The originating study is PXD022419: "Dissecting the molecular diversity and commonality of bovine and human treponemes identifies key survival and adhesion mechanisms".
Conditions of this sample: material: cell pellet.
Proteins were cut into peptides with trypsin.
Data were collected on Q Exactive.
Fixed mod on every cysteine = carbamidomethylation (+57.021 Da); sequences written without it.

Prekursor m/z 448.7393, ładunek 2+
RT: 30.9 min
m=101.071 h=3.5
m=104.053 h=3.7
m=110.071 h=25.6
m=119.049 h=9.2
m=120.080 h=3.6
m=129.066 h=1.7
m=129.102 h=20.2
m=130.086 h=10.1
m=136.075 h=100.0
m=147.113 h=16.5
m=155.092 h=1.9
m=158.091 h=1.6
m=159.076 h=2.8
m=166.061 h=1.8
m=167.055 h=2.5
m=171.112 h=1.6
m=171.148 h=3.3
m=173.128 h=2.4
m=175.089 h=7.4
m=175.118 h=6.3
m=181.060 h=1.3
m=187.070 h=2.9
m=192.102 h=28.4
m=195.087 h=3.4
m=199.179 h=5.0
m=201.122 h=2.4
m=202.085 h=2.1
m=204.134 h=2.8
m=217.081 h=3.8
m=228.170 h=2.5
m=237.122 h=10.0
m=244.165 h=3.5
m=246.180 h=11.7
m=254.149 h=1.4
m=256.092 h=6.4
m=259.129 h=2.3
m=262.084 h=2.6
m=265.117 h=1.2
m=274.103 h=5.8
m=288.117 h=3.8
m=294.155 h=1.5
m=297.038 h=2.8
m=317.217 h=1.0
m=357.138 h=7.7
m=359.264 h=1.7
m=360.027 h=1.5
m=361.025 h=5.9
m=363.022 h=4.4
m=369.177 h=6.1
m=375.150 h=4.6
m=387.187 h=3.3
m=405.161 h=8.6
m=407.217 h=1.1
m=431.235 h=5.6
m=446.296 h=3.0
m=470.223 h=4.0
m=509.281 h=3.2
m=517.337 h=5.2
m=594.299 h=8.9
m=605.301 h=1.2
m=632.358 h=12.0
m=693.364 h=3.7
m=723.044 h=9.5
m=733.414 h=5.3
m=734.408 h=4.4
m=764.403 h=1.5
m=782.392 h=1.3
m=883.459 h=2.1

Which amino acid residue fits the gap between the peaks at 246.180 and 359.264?
Observed difference: 113.084. Matching residue: leucine or isoleucine (L/I). Residue mass: 113.084.

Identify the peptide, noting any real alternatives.
YTDASIVK
P(correct): 99%
Also possible: none found

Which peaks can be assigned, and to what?
y1-H2O (129.102), y1-NH3 (130.086), imm Y (136.075), y1 (147.113), y2-H2O (228.170), a2 (237.122), y2 (246.180), internal DAS-H2O (256.092), b2 (265.117), internal DAS (274.103), internal TDA (288.117), y3 (359.264), internal TDAS (375.150), internal DASI (387.187), y4 (446.296), y5 (517.337), y6 (632.358)

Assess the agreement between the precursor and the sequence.
Taking 448.7398 as the calculated m/z, the error equals -1.2 ppm.